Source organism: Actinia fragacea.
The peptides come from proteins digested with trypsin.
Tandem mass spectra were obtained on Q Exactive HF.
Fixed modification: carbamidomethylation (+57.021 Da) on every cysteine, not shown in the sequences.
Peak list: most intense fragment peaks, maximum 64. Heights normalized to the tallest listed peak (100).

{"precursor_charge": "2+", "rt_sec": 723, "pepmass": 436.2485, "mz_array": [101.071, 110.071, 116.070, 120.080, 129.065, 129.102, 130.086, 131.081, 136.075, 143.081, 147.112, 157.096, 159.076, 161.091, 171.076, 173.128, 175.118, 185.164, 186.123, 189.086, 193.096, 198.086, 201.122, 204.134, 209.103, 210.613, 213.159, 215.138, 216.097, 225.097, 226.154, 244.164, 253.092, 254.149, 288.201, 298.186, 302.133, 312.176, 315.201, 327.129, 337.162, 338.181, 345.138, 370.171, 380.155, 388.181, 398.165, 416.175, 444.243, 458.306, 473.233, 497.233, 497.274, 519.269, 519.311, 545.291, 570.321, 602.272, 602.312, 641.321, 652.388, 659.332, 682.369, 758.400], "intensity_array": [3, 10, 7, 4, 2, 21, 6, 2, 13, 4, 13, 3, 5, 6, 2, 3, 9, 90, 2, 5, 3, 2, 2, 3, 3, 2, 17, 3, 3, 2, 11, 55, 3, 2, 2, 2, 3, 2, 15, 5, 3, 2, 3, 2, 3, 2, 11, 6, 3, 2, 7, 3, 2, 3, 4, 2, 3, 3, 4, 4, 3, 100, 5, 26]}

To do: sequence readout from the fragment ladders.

The precursor's neutral mass is 870.482 Da, given m/z 436.2485 and charge 2+.

y ions: C-terminus first, starting mass water plus a proton (19.018):
y1 147.112: +128.094 = K
y2 244.164: +97.052 = P
y3 315.201: +71.037 = A
y4 444.243: +129.042 = E
y5 545.291: +101.048 = T
y6 602.312: +57.021 = G
y7 659.332: +57.020 = G
y8 758.400: +99.068 = V
Mass difference, last y ion to MH+: 113.09 = L/I

For the matched peptide, IVGGTEAPK, the calculated mass is 870.481 Da. The ladders do not distinguish L from I.

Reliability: very strong, 99%
Peak identities:
* 147.11 = y1
* 244.16 = y2
* 315.20 = y3
* 444.24 = y4
* 545.29 = y5
* 602.31 = y6
* 659.33 = y7
* 758.40 = y8
* 213.16 = b2
* 129.10 = y1-18
* 130.09 = y1-17
* 226.15 = y2-18
* 641.32 = y7-18
* 185.16 = a2
* 131.08 = int GT-28
* 157.10 = int VG
* 159.08 = int GT
* 198.09 = int GGT-18
* 216.10 = int GGT
* 302.13 = int TEA
* 345.14 = int GGTE